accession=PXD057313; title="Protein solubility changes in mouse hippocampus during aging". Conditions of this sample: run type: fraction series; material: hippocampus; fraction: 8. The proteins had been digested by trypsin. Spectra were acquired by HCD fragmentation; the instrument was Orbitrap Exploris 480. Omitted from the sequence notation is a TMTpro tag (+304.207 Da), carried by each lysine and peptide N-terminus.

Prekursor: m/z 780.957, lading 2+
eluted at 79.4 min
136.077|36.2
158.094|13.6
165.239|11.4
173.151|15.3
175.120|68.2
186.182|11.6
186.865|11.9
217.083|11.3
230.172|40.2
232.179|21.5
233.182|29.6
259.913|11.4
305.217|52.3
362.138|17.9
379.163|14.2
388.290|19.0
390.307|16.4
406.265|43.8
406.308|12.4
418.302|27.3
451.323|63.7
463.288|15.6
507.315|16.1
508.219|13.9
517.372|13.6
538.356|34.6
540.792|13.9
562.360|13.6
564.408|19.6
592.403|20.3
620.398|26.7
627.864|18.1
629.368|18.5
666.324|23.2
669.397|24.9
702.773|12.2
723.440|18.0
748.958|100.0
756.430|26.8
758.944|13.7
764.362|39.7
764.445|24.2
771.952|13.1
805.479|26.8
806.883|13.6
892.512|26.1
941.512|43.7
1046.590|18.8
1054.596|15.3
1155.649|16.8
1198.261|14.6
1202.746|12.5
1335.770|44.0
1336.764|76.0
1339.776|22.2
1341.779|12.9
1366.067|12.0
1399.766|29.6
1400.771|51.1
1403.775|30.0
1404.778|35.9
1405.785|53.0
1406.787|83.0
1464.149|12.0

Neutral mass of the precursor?
In daltons, 1559.899, from (m/z − 1.00728) × 2.

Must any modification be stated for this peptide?
Nope.

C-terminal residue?
Lysine (K).

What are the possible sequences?
TTLGQSMSK
Reliability: very strong

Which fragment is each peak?
tag ion 305.217
b1 406.265
y1 451.323
b2 507.315
y2 538.356
a3 592.403
b3 620.398
y3 669.397
y4 756.430
precursor-H2O^2 771.952
b5 805.479
b6 892.512
y6 941.512
y7 1054.596
y8 1155.649

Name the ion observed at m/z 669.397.
The ion at m/z 669.397 is y3, corresponding to the last 3 residues (MSK), charge 1+.

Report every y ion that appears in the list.
y1, y2, y3, y4, y6, y7 and y8.

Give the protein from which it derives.
Kinesin-like protein KIF1B (Kif1b, Q60575), residues 1241 to 1249.

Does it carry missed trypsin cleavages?
None were missed.